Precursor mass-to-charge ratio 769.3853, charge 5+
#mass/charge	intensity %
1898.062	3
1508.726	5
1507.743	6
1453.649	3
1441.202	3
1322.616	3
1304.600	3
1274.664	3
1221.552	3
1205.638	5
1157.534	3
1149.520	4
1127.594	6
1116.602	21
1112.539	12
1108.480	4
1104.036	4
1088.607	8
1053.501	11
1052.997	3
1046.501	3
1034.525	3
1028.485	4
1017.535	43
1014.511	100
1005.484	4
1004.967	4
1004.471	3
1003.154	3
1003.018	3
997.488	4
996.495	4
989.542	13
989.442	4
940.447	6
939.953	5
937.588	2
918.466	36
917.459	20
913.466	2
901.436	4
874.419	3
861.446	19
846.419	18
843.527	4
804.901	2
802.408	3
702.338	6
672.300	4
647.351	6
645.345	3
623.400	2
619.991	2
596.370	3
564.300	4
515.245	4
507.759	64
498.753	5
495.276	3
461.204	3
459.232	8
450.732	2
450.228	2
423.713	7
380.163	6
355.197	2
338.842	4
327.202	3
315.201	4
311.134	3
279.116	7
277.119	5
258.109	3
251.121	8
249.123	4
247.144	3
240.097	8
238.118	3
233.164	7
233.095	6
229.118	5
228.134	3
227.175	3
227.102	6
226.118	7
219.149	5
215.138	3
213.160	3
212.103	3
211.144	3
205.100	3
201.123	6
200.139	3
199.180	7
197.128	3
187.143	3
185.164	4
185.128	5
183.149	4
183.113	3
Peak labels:
m/z 645.35: y5
m/z 846.42: y8
m/z 423.71: y8++
m/z 917.46: y9
m/z 459.23: y9++
m/z 1014.51: y10
m/z 507.76: y10++
m/z 338.84: y10+++
m/z 1127.59: y11
m/z 564.30: y11++
m/z 1274.66: y12
m/z 215.14: b2
m/z 647.35: b5
m/z 861.45: b7
m/z 918.47: b8
m/z 1017.54: b9
m/z 1116.60: b10
m/z 1507.74: b13
m/z 1112.54: b20++
m/z 450.23: y9-H2O++
m/z 996.50: y10-H2O
m/z 997.49: y10-NH3
m/z 498.75: y10-H2O++
m/z 197.13: b2-H2O
m/z 901.44: b8-NH3
m/z 450.73: b8-H2O++
m/z 1104.04: b20-NH3++
m/z 187.14: a2
m/z 989.54: a9
m/z 1088.61: a10
m/z 183.15: internal IP-CO
m/z 201.12: internal EV-CO
m/z 205.10: internal TM-CO
m/z 211.14: internal IP
m/z 219.15: internal VF-CO
m/z 226.12: internal PAG
m/z 229.12: internal EV
m/z 233.10: internal TM
m/z 247.14: internal VF
m/z 249.12: internal FE-CO
m/z 251.12: internal MF-CO
m/z 277.12: internal FE
m/z 279.12: internal MF
m/z 380.16: internal TMF
m/z 461.20: internal DLTM
Match: ITRFEVDGVVFEDGSKLESDLTMFIPAGSGHSVFR (confidence 90%)
Monoisotopic mass: 3841.8985 Da; Precursor error: -2.2 ppm; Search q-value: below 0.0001; Species: Chlorobaculum tepidum; Observed mass: 3841.890 Da; Order not shown by the fragments: I1-T2, R3-E5, V6-D7, F11-D13, G14-D20, L21-M23, G28-G30, H31-R35

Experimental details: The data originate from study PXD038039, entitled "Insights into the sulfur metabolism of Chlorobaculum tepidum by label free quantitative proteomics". Derived from Chlorobaculum tepidum TLS. Sample conditions: material: whole cell lysate; time: 20 hours post incubation. Enzymatic digestion was performed using trypsin. Dissociation method: HCD.